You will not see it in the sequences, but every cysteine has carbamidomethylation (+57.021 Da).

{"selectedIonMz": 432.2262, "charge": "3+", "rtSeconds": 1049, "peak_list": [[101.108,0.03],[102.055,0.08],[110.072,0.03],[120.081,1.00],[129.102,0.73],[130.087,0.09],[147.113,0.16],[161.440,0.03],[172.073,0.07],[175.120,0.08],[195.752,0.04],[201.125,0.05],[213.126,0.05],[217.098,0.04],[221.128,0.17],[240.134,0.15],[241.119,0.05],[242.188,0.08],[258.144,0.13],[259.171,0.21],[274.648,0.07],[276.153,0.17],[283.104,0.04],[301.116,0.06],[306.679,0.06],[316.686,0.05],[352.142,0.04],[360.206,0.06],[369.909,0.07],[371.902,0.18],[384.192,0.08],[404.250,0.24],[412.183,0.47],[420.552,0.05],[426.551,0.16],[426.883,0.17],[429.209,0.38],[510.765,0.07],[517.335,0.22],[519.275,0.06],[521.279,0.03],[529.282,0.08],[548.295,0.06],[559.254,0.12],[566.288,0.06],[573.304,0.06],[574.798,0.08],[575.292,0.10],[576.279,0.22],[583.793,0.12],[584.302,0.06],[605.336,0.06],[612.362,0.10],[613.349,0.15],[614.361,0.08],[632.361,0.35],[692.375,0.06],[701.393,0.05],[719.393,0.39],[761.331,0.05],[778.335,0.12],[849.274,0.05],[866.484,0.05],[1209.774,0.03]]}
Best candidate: KEGNFSDLKEK
Chance of being right: 99%
Competing matches: none
Mods: none | Precursor error: +0.2 ppm | Protein: Dystrophin (DMD, P11532) | Protein positions: 752-762 | Species: Homo sapiens | Observed mass: 1293.657 Da
Assigned peaks:
- y1, 147.11
- y2, 276.15
- y3, 404.25
- y4, 517.34
- y4++, 259.17
- y5, 632.36
- y5++, 316.69
- y6, 719.39
- y10++, 583.79
- b2, 258.14
- b4, 429.21
- b5, 576.28
- b7, 778.34
- y1-H2O, 129.10
- y1-NH3, 130.09
- b2-H2O, 240.13
- b2-NH3, 241.12
- b4-NH3, 412.18
- b5-NH3, 559.25
- a1, 101.11
- parent-NH3+++, 426.55
- internal GN, 172.07
- internal LK, 242.19
- internal EGN-H2O, 283.10
- internal EGN, 301.12
- immonium E, 102.06
- immonium F, 120.08
- parent-NH3+++ isotope, 426.88

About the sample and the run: Sample origin: Homo sapiens. The digesting enzyme was trypsin. Ions fragmented via HCD.